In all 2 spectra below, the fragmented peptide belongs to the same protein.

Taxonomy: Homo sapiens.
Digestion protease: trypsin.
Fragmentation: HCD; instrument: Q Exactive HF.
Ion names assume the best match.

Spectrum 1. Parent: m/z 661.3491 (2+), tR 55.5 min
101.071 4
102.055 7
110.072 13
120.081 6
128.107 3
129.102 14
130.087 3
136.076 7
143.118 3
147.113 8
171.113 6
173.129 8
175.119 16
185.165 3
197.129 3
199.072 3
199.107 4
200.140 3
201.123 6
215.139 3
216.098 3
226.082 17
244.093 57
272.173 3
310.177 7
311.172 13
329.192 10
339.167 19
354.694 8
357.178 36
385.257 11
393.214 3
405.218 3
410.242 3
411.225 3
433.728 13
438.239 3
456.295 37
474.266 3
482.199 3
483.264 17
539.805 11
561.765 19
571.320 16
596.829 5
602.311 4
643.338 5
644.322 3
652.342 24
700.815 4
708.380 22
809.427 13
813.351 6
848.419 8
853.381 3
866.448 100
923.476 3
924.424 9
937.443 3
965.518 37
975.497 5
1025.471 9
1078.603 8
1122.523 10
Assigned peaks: 175.12 [y1 +R] | 385.26 [y3 +PI] | 456.30 [y4 +A] | 571.32 [y5 +D] | 708.38 [y6 +H] | 354.69 [y6²⁺] | 809.43 [y7 +T] | 405.22 [y7²⁺] | 866.45 [y8 +G] | 433.73 [y8²⁺] | 965.52 [y9 +V] | 483.26 [y9²⁺] | 1078.60 [y10 +L] | 539.81 [y10²⁺] | 596.83 [y11²⁺ +N] | 244.09 [b2 +EN] | 357.18 [b3 +L] | 937.44 [b9] | 226.08 [b2-H2O] | 339.17 [b3-H2O] | 438.24 [b4-H2O] | 102.06 [a1] | 216.10 [a2] | 652.34 [prec-H2O²⁺] | 110.07 [H immonium]
Sequence: ENLVGTHDAPIR (99%)

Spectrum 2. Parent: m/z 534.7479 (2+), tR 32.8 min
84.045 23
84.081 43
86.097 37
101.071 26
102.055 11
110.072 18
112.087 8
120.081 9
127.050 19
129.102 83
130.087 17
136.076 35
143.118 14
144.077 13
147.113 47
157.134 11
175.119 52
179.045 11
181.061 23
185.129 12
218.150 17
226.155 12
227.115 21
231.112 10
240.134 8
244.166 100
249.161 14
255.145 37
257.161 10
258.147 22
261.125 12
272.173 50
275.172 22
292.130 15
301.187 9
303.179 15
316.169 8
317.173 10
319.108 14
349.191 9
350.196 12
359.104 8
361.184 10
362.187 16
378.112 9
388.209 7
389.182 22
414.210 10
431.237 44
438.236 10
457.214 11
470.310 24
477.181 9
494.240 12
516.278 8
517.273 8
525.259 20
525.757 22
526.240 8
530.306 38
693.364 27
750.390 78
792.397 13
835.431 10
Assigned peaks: 175.12 [y1 +R] | 303.18 [y2 +Q] | 431.24 [y3 +Q] | 530.31 [y4 +V] | 693.36 [y5 +Y] | 750.39 [y6 +G] | 319.11 [b2 +(cam)-NM(ox)] | 414.21 [y3-NH3] | 359.10 [b3-NH3] | 144.08 [a1] | 526.24 [prec-NH3²⁺] | 84.05 [Q-NH3 immonium] | 101.07 [Q immonium] | 112.09 [R-NH3 immonium] | 136.08 [Y immonium]
Sequence: (cam)-NM(ox)GYVQQR (85%)

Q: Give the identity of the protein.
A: Mitotic checkpoint protein BUB3 (BUB3, O43684).

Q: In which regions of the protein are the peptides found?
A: ENLVGTHDAPIR (89-100), NMGYVQQR (166-173).

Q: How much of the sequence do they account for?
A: A total of 20 of 328 residues (6%).